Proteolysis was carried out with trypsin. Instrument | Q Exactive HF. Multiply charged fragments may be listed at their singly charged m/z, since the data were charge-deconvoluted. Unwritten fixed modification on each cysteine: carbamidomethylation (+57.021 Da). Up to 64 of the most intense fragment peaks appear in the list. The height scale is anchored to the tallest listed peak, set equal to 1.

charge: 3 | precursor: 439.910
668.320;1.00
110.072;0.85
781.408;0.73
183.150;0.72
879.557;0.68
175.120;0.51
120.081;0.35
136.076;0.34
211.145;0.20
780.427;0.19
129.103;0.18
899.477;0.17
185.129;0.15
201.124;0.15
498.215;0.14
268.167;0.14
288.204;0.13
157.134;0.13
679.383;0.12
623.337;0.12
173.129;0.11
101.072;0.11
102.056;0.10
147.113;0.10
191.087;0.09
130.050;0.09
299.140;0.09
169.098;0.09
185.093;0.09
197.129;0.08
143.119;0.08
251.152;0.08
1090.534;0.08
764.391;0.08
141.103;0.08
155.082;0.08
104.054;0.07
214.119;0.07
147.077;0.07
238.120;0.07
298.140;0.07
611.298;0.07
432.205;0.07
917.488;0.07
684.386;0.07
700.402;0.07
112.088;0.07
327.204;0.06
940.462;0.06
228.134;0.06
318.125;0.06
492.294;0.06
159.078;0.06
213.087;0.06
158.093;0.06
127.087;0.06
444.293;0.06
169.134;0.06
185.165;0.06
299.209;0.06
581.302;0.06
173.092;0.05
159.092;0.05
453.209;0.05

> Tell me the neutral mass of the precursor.
Neutral mass: 1316.708 Da; formula: (m/z − 1.00728) × 3.

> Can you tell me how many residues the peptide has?
Number of residues: 11.

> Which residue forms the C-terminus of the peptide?
The residue is arginine (R).

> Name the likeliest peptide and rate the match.
#1 LSSLHTLIYDR: very strong

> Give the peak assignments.
110.072 is imm H, 112.088 is imm R-NH3, 136.076 is imm Y, 158.093 is y1-NH3, 173.129 is a2, 175.120 is y1, 201.124 is b2, 453.209 is y3, 679.383 is y5, 780.427 is y6, 899.477 is y7-H2O, 917.488 is y7

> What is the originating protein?
Gamma-glutamylputrescine oxidoreductase (puuB1, A0ABY3YVJ4), residues 81 to 91.